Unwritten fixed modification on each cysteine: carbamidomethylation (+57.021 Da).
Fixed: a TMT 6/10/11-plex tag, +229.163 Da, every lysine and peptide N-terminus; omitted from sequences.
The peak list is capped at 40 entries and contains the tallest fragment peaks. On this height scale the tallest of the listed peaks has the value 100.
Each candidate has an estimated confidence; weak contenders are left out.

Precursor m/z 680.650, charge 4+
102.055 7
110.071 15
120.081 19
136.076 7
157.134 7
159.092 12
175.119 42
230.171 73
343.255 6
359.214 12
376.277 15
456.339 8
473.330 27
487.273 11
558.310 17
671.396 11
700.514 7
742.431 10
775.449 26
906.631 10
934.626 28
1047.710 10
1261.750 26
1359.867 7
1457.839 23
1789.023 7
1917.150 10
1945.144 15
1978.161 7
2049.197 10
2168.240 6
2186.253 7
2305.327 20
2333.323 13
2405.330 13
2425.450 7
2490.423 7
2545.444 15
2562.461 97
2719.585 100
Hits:
* EQAIAMLKDKEPGSFIVR (99%)
Calculated monoisotopic mass: 2718.5711 Da; Cleavages seen: 10 of 17; Protein's organism: Homo sapiens; Measured neutral mass: 2718.571 Da; Stretches of unproven order: M6-D9, K10-E11, P12-S14, I16-V17
Labelled peaks:
  102.055 E immonium
  120.081 F immonium
  175.119 y1
  230.171 intact tag
  359.214 b1
  487.273 b2
  558.310 b3
  671.396 b4
  742.431 b5
  775.449 y7
  1261.750 y9
  1917.150 a11
  1945.144 b11
  1978.161 y13
  2049.197 y14
  2168.240 b14-H2O
  2186.253 b14
  2305.327 a15
  2333.323 b15
  2719.585 p

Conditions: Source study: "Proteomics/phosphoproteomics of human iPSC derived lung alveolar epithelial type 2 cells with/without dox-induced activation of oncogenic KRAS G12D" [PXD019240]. The origin of the sample is Homo sapiens. Recorded for this sample: strain: iPSC line with NKX2-1 GFP and SFTPC tdTomato reporters; material: iPSC-derived alveolar epithelial type 2 cells; genotype: doxycycline-inducible KRAS G12D in AAVS1; extract: whole proteome; tmt mix: doxycycline vs vehicle. Digested with trypsin. Spectrometer: Q Exactive HF-X. Fragments with a clear isotope pattern were recalculated as singly charged ions.